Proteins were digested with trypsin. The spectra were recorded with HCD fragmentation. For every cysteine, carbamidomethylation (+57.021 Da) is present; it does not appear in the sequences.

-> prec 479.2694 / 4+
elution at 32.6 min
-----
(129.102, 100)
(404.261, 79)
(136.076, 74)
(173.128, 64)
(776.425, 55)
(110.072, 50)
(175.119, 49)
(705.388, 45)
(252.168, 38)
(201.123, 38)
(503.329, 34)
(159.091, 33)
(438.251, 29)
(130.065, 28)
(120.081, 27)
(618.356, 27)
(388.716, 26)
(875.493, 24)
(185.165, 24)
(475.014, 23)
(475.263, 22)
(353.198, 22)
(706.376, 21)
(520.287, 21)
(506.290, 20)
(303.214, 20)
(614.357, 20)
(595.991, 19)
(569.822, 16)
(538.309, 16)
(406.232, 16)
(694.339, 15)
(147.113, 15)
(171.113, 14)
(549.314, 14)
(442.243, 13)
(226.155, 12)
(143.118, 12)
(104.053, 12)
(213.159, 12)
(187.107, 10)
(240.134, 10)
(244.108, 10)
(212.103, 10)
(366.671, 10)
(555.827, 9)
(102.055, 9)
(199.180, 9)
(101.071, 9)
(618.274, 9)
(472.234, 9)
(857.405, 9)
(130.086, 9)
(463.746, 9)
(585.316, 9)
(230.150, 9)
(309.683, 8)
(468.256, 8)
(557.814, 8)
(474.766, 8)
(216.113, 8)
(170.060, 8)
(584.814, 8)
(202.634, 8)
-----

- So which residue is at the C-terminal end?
  R = arginine.

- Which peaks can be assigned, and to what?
  Q immonium (101.071); internal VA-CO (143.118); W immonium (159.091); internal VA (171.113); internal SI-CO (173.128); y1 (175.119); internal IV-CO (185.165); internal SI (201.123); y3^2 (202.634); internal PN (212.103); internal IV (213.159); internal GW-CO (216.113); b2 (226.155); internal TK (230.150); internal GW (244.108); y4^2 (252.168); y2 (303.214); y5^2 (309.683); y6^2 (353.198); y7^2 (388.716); y3 (404.261); y8^2 (438.251); b8^2 (463.746); b4 (468.256); precursor-H2O^4 (474.766); precursor-NH3^4 (475.014); precursor-NH3^4 M+1 (475.263); y4 (503.329); b9^2 (520.287); y10^2 (538.309); b10^2 (569.822); y16^3 (595.991); y5 (618.356); y6 (705.388); b13^2 (706.376); y7 (776.425); y8 (875.493)

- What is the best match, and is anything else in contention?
  KPNQKGWSIVASDVTKR - very strong, 99%

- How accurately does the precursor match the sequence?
  Taking 479.2693 as the calculated m/z, the error equals +0.1 ppm.

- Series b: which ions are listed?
  b2, b4, b8, b9, b10 and b13.

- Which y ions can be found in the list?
  y1, y2, y3, y4, y5, y6, y7, y8, y10 and y16.